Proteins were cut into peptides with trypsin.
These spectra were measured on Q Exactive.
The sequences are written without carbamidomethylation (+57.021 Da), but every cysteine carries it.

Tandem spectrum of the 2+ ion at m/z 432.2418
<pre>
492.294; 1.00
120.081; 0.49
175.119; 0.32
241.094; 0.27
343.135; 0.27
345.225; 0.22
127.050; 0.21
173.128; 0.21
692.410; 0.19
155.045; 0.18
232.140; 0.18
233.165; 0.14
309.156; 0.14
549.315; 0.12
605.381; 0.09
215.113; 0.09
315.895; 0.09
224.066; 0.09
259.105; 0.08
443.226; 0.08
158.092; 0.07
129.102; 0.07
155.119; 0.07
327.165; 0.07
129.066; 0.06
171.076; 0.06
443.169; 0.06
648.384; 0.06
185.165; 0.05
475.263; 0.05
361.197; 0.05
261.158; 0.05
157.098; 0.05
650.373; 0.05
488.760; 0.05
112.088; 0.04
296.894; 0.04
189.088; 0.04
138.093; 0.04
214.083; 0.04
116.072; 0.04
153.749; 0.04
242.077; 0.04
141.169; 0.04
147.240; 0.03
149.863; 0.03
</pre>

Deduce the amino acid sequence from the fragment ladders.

Precursor m/z 432.2418, charge 2+, neutral mass 862.469 Da.

y ions in order from the C-terminus, measured from water plus a proton (19.018):
y1 175.119: +156.101 = R
y2 232.140: +57.021 = G
y3 345.225: +113.085 = L/I
y4 492.294: +147.069 = F
y5 605.381: +113.087 = L/I
y6 692.410: +87.029 = S
Last y ion to MH+: 171.07 = a gap, perhaps G + N

Result: <171.07>SLFLGR, incomplete where a mass is shown. I and L are not distinguished.

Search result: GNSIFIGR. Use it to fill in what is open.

GN accounts for the 171.07 gap (calc. 171.064).
Its calculated mass is 862.466 Da, and the precursor gives 862.469.

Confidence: almost certain
Interpreted peaks:
m/z 112.088: imm. R-17
m/z 120.081: imm. F
m/z 155.045: b2-17
m/z 158.092: y1-17
m/z 175.119: y1
m/z 215.113: y2-17
m/z 232.140: y2
m/z 233.165: IF-28 internal
m/z 241.094: b3-18
m/z 242.077: b3-17
m/z 259.105: b3
m/z 261.158: IF internal
m/z 345.225: y3
m/z 475.263: y4-17
m/z 492.294: y4
m/z 605.381: y5
m/z 692.410: y6